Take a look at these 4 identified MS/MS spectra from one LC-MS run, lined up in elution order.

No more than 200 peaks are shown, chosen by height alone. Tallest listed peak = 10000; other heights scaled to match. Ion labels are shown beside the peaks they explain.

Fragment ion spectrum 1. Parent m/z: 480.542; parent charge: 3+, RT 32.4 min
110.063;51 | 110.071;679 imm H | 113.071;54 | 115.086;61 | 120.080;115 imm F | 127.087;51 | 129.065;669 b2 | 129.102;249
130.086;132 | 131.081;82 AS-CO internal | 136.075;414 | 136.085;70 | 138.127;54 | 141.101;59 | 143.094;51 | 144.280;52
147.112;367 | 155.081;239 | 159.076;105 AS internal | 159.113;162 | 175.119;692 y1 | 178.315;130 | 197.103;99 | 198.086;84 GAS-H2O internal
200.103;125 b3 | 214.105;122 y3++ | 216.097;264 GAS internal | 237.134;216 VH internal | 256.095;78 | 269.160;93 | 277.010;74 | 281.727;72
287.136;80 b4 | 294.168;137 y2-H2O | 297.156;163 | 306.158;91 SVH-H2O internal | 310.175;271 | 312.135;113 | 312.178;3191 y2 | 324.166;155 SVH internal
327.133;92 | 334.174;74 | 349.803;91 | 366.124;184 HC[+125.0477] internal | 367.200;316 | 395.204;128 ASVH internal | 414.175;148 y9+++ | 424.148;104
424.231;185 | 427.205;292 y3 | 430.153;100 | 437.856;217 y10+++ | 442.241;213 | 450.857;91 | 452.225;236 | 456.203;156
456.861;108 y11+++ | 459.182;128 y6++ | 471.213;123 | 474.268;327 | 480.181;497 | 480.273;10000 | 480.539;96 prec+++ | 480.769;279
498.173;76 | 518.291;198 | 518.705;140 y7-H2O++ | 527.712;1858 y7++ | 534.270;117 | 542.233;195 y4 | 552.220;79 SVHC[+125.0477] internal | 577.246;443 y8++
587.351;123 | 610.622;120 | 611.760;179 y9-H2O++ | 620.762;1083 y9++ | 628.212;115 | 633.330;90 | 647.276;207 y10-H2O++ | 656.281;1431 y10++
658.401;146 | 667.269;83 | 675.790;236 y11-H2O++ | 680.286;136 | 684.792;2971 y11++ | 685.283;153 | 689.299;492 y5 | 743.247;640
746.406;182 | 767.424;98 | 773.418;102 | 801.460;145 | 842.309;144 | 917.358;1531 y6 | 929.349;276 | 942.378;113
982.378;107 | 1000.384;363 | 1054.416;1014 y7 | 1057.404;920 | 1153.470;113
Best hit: AGASVHC[+125.0477]FDDHR [0.99]

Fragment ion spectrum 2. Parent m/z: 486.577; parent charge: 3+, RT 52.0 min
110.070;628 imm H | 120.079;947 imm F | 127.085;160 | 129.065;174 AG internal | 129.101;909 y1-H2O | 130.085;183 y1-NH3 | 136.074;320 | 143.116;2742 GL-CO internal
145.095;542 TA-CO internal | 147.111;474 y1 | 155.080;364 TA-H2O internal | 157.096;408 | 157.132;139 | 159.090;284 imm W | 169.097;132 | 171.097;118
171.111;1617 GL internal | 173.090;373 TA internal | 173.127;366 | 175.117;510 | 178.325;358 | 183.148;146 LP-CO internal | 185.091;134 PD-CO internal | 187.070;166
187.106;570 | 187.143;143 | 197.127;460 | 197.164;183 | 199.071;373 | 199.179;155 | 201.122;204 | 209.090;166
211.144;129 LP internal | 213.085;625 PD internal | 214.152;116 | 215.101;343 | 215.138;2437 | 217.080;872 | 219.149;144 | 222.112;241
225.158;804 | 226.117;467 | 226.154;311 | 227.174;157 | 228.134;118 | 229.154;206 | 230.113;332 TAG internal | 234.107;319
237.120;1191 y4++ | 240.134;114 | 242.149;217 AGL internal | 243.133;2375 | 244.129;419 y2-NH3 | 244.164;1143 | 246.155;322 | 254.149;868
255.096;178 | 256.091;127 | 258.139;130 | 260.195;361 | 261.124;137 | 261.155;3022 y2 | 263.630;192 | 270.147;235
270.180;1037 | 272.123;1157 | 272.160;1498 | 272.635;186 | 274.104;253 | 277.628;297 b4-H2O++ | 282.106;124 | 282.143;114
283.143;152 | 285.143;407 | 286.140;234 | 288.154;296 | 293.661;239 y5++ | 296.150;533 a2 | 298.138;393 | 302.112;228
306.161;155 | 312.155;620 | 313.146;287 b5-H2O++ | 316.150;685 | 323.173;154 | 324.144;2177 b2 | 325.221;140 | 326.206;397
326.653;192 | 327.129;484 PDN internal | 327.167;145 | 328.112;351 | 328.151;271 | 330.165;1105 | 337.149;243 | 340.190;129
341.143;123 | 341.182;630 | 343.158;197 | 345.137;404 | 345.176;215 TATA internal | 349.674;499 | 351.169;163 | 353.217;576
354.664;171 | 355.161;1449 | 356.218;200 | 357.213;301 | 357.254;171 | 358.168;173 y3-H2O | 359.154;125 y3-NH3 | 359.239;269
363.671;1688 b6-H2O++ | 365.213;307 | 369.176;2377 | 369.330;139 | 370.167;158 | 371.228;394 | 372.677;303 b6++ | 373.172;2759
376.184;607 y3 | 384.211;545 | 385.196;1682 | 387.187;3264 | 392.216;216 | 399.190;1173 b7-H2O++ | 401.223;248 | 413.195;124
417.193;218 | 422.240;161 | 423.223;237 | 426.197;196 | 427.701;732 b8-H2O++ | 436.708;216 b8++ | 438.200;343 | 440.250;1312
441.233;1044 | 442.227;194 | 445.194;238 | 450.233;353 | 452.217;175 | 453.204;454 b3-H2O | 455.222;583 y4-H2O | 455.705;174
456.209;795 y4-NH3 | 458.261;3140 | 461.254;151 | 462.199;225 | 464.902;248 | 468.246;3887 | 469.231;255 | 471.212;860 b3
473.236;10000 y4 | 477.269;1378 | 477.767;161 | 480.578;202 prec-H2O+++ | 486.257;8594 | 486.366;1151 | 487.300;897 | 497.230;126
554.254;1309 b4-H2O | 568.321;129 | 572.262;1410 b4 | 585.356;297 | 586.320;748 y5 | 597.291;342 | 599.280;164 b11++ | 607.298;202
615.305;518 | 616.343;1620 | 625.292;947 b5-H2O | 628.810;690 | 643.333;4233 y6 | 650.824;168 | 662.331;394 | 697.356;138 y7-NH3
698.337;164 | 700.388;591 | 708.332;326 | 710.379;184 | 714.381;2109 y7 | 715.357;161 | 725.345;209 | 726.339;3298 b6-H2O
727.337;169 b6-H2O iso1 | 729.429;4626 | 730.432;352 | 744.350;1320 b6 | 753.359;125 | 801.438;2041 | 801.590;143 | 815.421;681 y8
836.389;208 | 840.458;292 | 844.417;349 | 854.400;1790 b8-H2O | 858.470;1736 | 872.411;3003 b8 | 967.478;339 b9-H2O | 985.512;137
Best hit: HWFTATAGLPDNK [0.99]

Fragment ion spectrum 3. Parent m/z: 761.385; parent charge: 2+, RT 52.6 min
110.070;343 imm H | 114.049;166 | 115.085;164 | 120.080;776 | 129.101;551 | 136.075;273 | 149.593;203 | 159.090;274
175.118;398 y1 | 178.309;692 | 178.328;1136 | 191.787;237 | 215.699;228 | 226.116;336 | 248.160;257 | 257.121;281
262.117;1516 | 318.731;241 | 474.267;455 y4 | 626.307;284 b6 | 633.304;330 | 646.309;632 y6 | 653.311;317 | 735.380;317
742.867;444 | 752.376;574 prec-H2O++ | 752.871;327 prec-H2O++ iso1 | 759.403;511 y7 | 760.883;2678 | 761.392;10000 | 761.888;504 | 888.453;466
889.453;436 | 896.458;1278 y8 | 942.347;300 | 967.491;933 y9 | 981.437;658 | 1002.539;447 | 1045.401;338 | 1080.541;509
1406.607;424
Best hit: SPEQLAHLGDDLAR [0.90]

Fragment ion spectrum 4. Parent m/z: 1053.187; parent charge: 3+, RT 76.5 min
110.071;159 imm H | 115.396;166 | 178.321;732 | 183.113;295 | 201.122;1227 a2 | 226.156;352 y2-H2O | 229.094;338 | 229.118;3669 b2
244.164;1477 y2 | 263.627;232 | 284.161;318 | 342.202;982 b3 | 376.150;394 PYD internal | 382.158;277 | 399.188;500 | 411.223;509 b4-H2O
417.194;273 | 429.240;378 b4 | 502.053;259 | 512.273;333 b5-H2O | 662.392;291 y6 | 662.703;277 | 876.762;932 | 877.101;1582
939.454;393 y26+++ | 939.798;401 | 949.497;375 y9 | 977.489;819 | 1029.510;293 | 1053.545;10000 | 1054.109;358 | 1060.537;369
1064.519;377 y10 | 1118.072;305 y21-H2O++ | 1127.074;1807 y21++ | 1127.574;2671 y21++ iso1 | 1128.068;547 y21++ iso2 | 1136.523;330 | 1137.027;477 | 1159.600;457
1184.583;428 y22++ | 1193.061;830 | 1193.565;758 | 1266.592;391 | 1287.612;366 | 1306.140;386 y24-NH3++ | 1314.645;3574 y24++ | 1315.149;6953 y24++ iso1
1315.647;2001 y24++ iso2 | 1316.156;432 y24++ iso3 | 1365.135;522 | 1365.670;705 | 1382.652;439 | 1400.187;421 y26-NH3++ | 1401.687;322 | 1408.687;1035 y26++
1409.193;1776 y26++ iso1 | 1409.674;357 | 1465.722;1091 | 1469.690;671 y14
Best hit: VEISTPYDPVHLTHVGFNSDTGEFTGLPK [0.90]

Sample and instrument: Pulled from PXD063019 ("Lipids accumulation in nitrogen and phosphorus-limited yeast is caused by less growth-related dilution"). Organisms in this study: Yarrowia lipolytica and Rhodotorula toruloides. Proteins were cut into peptides with trypsin. Fragmentation type: HCD.